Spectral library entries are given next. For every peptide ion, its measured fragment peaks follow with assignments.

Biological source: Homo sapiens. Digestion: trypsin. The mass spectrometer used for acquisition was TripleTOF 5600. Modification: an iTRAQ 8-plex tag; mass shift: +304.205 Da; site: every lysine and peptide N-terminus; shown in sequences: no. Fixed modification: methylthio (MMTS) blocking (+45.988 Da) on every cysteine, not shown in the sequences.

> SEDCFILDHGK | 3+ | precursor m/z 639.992
110.073  100 (imm(H)), 201.183  91, 219.195  84,
451.320  76 (y_1), 508.338  62 (y_2), 143.103  56,
1279.854  54, 145.108  44, 418.296  41,
636.309  40 (b_3), 1917.972  40 (precursor), 141.100  38,
203.185  38, 305.210  36, 932.380  34 (b_5),
645.407  30, 147.108  28, 161.109  26,
136.076  24, 904.373  24, 785.301  23 (b_4),
175.121  21, 360.236  21, 786.320  21,
1273.575  19 (b_8), 253.095  19, 645.395  19 (y_3),
205.191  19, 975.661  17, 440.268  17,
158.090  17, 159.101  17, 761.417  17,
603.378  16, 163.109  15, 139.085  15,
221.197  15, 862.581  15, 427.238  13,
521.302  13, 760.427  13 (y_4), 1045.499  13,
243.127  13, 453.275  12, 202.191  11,
509.352  11, 322.241  11, 341.194  11,
374.241  11 (internal FIL), 489.327  11, 499.294  11,
757.325  11, 807.404  11, 716.428  11,
468.281  10, 522.326  10, 562.360  9,
604.369  9, 705.341  9, 225.100  9,
290.154  9, 390.310  9, 618.314  9 (b_3-H2O),
873.523  8 (y_5), 1273.516  8, 975.559  6,
1017.404  6, 1017.543  6, 1273.672  6,
1046.458  4, 1037.619  4, 1040.631  4,
1048.459  4, 1059.647  4, 1061.706  4,
1121.765  4, 1135.747  4, 1237.582  4,
1246.476  4, 1255.621  4, 1259.591  4,
1269.697  4, 1293.587  4, 1386.584  4,
1386.760  4, 1597.773  2
ID confidence: 0.99